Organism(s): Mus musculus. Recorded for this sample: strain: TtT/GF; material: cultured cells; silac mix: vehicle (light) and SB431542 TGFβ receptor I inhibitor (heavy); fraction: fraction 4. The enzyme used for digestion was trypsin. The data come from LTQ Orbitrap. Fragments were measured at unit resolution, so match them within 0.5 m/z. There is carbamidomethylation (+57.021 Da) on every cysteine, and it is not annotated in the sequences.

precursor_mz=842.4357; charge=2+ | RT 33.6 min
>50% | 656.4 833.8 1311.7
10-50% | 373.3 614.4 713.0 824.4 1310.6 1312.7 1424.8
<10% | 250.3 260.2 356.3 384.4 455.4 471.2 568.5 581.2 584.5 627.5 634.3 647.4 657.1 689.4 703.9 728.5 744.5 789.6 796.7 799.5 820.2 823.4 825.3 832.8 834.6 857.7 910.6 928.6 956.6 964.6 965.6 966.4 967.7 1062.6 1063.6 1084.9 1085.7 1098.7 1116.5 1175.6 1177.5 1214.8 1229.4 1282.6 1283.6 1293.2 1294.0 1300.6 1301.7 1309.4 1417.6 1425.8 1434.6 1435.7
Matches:
  CVLPEEDSGELAK[Label:13C(6)]PK[Label:13C(6)] (prob. 0.99)
Molecular formula: C59[13C]12H118N18O26S
Monoisotopic mass: 1682.8588 Da
Cleavages seen: 9 of 14
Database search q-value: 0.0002
Neutral mass: 1682.857 Da
Assignments: 250.3 = y2, 260.2 = b2, 356.3 = b3-NH3, 373.3 = b3, 384.4 = y3, 455.4 = y4, 568.5 = y5, 656.4 = y12²⁺, 713.0 = y13²⁺, 824.4 = y8-NH3, 833.8 = prec-H2O²⁺, 956.6 = y9, 1085.7 = y10, 1116.5 = b10, 1214.8 = y11, 1229.4 = b11, 1282.6 = b12-H2O, 1300.6 = b12, 1301.7 = b12 M+1, 1311.7 = y12, 1312.7 = y12 M+1, 1424.8 = y13, 1425.8 = y13 M+1, 1434.6 = b13, 1435.7 = b13 M+1